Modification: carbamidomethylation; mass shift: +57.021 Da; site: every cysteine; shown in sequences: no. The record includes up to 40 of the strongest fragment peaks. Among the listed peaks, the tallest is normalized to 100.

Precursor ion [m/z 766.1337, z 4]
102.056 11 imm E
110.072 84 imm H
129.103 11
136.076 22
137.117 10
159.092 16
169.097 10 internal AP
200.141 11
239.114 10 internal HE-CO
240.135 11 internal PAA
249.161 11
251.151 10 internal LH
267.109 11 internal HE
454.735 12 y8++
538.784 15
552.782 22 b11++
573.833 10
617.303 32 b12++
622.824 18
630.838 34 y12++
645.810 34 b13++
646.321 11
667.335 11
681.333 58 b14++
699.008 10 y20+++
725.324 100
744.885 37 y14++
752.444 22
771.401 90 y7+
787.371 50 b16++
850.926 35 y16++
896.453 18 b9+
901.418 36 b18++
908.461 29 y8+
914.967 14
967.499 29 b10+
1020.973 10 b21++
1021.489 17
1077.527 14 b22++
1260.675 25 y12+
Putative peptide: LRGQGPSAEAHEGAPDPMPAALHPEEVAAR, 90%
Mods: none | Elemental formula: C130H205N41O43S | Monoisotopic mass: 3060.4836 Da | Error: +7.2 ppm | Intensity explained: 71% | Bonds covered: 11 of 29 | Precursor neutral mass: 3060.506 Da | Residues the ladder does not order: L1-E9, P15-D16, P17-M18, P19-A21, P24-R30

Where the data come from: The sample was sourced from Homo sapiens. The sample: material: cultured cells; method: SILAC triplex (light, medium, heavy), Q Exactive HCD DDA; mixed cell types: embryonic stem cells, embryonic stem cell-derived MSC, bone marrow-derived MSC; extract: cytosolic protein fraction; fraction: 3. The peptide ions were fragmented by HCD.